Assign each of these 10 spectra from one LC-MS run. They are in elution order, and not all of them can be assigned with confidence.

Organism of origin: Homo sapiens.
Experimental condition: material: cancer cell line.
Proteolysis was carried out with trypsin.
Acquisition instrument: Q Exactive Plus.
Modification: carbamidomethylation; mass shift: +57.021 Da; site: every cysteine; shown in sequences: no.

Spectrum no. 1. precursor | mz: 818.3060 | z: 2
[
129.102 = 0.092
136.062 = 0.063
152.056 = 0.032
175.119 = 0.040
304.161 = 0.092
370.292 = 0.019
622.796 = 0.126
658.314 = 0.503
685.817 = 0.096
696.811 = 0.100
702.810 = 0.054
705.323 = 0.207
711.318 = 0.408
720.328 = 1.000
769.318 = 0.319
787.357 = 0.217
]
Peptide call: S[Phospho]GS[Phospho]GGGSAKEPQEER
Conf.: favoured
Not ruled out: S[Phospho]GSGGGS[Phospho]AKEPQEER - outside chance
Identified fragments for the first candidate: 175.119 = y_1+ +R, 304.161 = y_2+ +E, 658.314 = y_5+ +PQE, 787.357 = y_6+ +E, 622.796 = y_12++, 685.817 = y_14-H3PO4++, 769.318 = prec-H3PO4++

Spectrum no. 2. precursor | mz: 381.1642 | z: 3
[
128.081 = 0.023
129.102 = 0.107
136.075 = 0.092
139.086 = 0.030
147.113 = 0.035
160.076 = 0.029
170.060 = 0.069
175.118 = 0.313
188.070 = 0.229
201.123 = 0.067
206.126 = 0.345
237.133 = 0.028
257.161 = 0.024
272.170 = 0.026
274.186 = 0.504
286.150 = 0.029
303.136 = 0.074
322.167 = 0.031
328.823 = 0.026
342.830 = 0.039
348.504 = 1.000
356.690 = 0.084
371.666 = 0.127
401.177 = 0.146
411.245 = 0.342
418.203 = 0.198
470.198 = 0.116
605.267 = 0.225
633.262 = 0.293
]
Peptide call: REDS[Phospho]YHVR
Conf.: secure
Not ruled out: nothing close
Identified fragments: 175.118 = y_1+ +R, 274.186 = y_2+ +V, 411.245 = y_3+ +H, 206.126 = y_3++, 286.150 = b_2+ +RE, 401.177 = b_3+ +D, 257.161 = y_2-NH3+, 322.167 = y_5-H3PO4++, 470.198 = b_4-H3PO4+, 633.262 = b_5-H3PO4+, 348.504 = prec-H3PO4+++, 237.133 = HV internal, 136.075 = imm Y

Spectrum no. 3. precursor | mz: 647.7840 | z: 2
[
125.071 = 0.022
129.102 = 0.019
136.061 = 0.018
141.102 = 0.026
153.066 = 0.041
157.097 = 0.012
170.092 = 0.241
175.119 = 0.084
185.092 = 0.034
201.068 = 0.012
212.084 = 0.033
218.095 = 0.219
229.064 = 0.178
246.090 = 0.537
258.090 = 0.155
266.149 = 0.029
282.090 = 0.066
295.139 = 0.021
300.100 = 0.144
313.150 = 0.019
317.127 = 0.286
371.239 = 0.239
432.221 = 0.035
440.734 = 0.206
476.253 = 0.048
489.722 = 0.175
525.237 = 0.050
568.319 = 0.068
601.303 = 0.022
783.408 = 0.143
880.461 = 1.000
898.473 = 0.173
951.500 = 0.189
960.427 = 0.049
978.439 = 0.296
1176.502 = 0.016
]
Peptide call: NMAPSQQS[Phospho]PVR
Conf.: secure
Not ruled out: nothing close
Identified fragments: 175.119 = y_1+ +R, 371.239 = y_3+ +PV, 978.439 = y_8+, 489.722 = y_8++, 525.237 = y_9++ +A, 246.090 = b_2+ +NM, 317.127 = b_3+ +A, 568.319 = y_5-H3PO4+, 783.408 = y_7-H3PO4+, 880.461 = y_8-H3PO4+, 960.427 = y_8-H2O+, 440.734 = y_8-H3PO4++, 951.500 = y_9-H3PO4+, 476.253 = y_9-H3PO4++, 229.064 = b_2-NH3+, 300.100 = b_3-NH3+, 218.095 = a_2+, 157.097 = PS-CO internal, 185.092 = PS internal, 295.139 = PSQ-H2O internal, 313.150 = PSQ internal

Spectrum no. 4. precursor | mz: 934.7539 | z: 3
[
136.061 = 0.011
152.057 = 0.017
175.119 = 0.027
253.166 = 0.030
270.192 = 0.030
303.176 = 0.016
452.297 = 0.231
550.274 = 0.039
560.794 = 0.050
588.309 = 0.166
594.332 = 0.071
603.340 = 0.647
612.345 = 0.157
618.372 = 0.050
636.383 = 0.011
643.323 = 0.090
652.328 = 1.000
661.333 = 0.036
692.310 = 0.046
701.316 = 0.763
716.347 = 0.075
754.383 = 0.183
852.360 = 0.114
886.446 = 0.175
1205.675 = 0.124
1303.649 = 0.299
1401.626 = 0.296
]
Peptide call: RTICTFDSSGFESMS[Phospho]PIKETVSSR
Conf.: outside chance
Not ruled out: RTICTFDSSGFESMSPIKETVS[Phospho]SR - outside chance; RTICTFDSSGFESMSPIKETVSS[Phospho]R - outside chance; RTICTFDS[Phospho]SGFESMSPIKETVSSR - outside chance
Identified fragments for the first candidate: 175.119 = y_1+ +R, 1401.626 = b_12+, 701.316 = b_12++, 1303.649 = y_12-H3PO4+, 652.328 = y_12-H3PO4++, 692.310 = b_12-H2O++

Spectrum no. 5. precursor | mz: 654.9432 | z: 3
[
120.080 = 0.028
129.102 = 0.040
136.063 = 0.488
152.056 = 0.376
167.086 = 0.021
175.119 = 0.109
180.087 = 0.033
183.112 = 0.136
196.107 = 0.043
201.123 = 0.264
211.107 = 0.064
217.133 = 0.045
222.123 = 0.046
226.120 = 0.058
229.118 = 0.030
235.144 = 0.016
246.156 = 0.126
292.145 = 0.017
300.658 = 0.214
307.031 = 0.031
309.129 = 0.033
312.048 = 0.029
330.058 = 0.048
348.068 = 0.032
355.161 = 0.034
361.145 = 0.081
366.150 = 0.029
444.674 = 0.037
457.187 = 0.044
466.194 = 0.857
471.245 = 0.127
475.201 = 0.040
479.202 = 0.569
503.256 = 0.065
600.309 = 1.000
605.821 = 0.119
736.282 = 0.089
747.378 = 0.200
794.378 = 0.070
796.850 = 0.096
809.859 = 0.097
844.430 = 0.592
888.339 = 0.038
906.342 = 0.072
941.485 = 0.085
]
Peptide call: EVGGGHGCTS[Phospho]PPFPQEAR
Conf.: favoured
Not ruled out: EVGGGHGCT[Phospho]SPPFPQEAR - outside chance
Identified fragments for the first candidate: 175.119 = y_1+ +R, 246.156 = y_2+ +A, 503.256 = y_4+ +QE, 600.309 = y_5+ +P, 300.658 = y_5++, 747.378 = y_6+ +F, 844.430 = y_7+ +P, 941.485 = y_8+ +P, 471.245 = y_8++, 229.118 = b_2+ +EV, 292.145 = y_5-NH3++, 211.107 = b_2-H2O+, 736.282 = b_8-H2O+, 201.123 = a_2+, 226.120 = PQ internal, 309.129 = GGGH internal, 355.161 = PQE internal, 120.080 = imm F

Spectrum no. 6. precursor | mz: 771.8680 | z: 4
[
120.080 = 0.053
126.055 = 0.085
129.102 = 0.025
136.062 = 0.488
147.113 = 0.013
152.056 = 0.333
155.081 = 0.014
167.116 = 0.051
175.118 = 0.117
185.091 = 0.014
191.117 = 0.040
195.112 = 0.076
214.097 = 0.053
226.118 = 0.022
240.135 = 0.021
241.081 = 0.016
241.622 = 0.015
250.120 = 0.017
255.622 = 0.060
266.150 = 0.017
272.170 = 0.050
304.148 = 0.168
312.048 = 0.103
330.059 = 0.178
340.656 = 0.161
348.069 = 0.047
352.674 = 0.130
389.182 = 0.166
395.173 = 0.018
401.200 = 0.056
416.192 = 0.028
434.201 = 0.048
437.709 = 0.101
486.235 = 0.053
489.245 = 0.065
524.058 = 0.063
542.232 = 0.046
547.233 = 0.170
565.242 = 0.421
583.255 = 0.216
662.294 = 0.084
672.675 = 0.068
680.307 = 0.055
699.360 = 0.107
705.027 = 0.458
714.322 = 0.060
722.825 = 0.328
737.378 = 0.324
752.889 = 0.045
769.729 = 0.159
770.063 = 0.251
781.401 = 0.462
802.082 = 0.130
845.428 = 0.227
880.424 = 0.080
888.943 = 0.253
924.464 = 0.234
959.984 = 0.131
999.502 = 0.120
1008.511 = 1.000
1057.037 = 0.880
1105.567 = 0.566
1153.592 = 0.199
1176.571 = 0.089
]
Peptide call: ST[Phospho]PPSMPPPPPAASQGATRPPSFTPHTHR
Conf.: uncertain
Not ruled out: S[Phospho]TPPSMPPPPPAASQGATRPPSFTPHTHR - outside chance; STPPS[Phospho]MPPPPPAASQGATRPPSFTPHTHR - outside chance
Identified fragments for the first candidate: 175.118 = y_1+ +R, 752.889 = y_13++, 781.401 = y_14++ +G, 845.428 = y_15++ +Q, 888.943 = y_16++ +S, 924.464 = y_17++ +A, 959.984 = y_18++ +A, 1008.511 = y_19++ +P, 672.675 = y_19+++, 1057.037 = y_20++ +P, 705.027 = y_20+++, 1105.567 = y_21++ +P, 737.378 = y_21+++, 769.729 = y_22+++ +P, 802.082 = y_23+++ +P, 999.502 = y_19-H2O++, 583.255 = b_6-H3PO4+, 680.307 = b_7-H3PO4+, 167.116 = PP-CO internal, 185.091 = PS internal, 195.112 = PP internal, 240.135 = PAA internal, 266.150 = PPA internal, 120.080 = imm F, 770.063 = y_22+++ 13C

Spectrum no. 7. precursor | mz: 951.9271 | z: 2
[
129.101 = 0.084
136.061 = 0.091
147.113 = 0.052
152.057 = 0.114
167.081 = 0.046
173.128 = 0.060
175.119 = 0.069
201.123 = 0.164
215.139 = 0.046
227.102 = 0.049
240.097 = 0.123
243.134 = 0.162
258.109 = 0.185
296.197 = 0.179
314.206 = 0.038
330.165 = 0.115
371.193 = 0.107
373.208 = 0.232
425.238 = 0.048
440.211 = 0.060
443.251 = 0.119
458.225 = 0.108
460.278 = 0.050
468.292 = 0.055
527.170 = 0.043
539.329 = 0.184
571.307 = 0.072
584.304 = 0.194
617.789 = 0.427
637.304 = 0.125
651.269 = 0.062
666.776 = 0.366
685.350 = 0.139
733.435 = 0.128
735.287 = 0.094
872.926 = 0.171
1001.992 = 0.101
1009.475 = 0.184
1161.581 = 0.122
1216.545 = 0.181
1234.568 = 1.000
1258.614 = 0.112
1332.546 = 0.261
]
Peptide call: ISLEQPPNGS[Phospho]DTPNPEK
Conf.: probable
Not ruled out: ISLEQPPNGSDT[Phospho]PNPEK - outside chance
Identified fragments for the first candidate: 147.113 = y_1+ +K, 373.208 = y_3+ +PE, 584.304 = y_5+ +PN, 685.350 = y_6+ +T, 1332.546 = y_12+, 666.776 = y_12++, 201.123 = b_2+ +IS, 314.206 = b_3+ +L, 443.251 = b_4+ +E, 571.307 = b_5+ +Q, 129.101 = y_1-H2O+, 1234.568 = y_12-H3PO4+, 617.789 = y_12-H3PO4++, 296.197 = b_3-H2O+, 425.238 = b_4-H2O+, 173.128 = a_2+, 215.139 = LE-CO internal, 227.102 = PE internal, 240.097 = EQ-H2O internal, 243.134 = LE internal, 258.109 = EQ internal, 330.165 = SLE internal, 371.193 = LEQ internal, 458.225 = SLEQ internal

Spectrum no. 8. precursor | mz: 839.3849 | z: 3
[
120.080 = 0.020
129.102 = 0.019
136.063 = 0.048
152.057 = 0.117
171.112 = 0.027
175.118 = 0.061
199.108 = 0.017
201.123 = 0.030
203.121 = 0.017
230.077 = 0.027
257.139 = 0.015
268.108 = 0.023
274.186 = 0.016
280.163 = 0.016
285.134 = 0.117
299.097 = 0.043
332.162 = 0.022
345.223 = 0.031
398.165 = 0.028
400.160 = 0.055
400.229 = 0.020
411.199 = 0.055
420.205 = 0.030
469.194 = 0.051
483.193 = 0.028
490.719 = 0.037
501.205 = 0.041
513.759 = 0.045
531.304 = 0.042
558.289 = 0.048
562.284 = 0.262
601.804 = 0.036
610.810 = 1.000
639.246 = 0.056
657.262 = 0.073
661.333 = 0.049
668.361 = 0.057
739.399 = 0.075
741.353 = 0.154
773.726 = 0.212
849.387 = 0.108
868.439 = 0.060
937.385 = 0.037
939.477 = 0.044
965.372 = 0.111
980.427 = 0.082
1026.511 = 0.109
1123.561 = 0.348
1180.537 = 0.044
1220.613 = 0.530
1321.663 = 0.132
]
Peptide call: FHDTSS[Phospho]PLMVTPPSAEAHWAVR
Conf.: favoured
Not ruled out: FHDTS[Phospho]SPLMVTPPSAEAHWAVR - outside chance
Identified fragments for the first candidate: 175.118 = y_1+ +R, 274.186 = y_2+ +V, 345.223 = y_3+ +A, 531.304 = y_4+ +W, 668.361 = y_5+ +H, 739.399 = y_6+ +A, 868.439 = y_7+ +E, 939.477 = y_8+ +A, 1026.511 = y_9+ +S, 513.759 = y_9++, 1123.561 = y_10+ +P, 562.284 = y_10++, 1220.613 = y_11+ +P, 610.810 = y_11++, 1321.663 = y_12+ +T, 661.333 = y_12++, 285.134 = b_2+ +FH, 400.160 = b_3+ +D, 501.205 = b_4+ +T, 965.372 = b_8+, 483.193 = b_8++, 601.804 = y_11-H2O++, 657.262 = b_6-H3PO4+, 257.139 = a_2+, 937.385 = a_8+, 171.112 = AV internal, 199.108 = TP internal, 201.123 = VT internal, 332.162 = MVT internal, 120.080 = imm F

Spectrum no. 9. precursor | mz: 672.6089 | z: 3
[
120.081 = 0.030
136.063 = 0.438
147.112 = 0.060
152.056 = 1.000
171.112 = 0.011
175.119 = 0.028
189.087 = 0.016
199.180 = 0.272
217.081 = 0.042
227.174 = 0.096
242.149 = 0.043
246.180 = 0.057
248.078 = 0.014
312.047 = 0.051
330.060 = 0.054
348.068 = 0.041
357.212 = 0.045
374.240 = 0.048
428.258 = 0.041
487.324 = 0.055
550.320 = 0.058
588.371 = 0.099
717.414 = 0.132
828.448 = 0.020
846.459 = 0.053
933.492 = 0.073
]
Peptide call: IIYDS[Phospho]DS[Phospho]ESEETLQVK
Conf.: uncertain
Not ruled out: IIY[Phospho]DS[Phospho]DSESEETLQVK - outside chance; IIY[Phospho]DSDS[Phospho]ESEETLQVK - outside chance
Identified fragments for the first candidate: 147.112 = y_1+ +K, 246.180 = y_2+ +V, 374.240 = y_3+ +Q, 487.324 = y_4+ +L, 588.371 = y_5+ +T, 717.414 = y_6+ +E, 846.459 = y_7+ +E, 933.492 = y_8+ +S, 227.174 = b_2+ +II, 357.212 = y_3-NH3+, 828.448 = y_7-H2O+, 199.180 = a_2+

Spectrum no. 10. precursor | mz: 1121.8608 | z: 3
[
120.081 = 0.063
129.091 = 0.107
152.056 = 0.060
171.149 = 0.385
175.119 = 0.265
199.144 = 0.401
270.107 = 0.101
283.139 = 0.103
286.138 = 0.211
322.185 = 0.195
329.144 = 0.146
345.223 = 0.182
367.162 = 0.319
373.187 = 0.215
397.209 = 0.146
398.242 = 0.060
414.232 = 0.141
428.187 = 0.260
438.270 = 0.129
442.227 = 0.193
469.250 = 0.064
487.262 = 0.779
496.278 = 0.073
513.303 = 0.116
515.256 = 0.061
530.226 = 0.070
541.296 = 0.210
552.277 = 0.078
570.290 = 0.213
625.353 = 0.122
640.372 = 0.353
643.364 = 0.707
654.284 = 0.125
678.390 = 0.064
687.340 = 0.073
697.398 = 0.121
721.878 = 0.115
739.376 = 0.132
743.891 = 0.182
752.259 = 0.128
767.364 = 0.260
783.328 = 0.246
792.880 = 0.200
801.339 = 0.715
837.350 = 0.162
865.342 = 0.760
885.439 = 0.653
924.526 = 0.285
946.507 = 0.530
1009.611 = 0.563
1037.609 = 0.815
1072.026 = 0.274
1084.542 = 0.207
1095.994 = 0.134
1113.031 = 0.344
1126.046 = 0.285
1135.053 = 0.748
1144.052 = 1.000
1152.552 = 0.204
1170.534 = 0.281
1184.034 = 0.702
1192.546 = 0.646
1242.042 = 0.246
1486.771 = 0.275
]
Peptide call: RVVLGDGVQLPPGDYSTTPGGTLFS[Phospho]TT[Phospho]PGGTR
Conf.: uncertain
Not ruled out: RVVLGDGVQLPPGDYSTTPGGTLFST[Phospho]T[Phospho]PGGTR - outside chance
Identified fragments for the first candidate: 175.119 = y_1+ +R, 487.262 = y_5+, 640.372 = b_6+, 697.398 = b_7+ +G, 924.526 = b_9+ +VQ, 1037.609 = b_10+ +L, 1084.542 = b_22++, 469.250 = y_5-H2O+, 120.081 = b_2-NH3++, 1009.611 = a_10+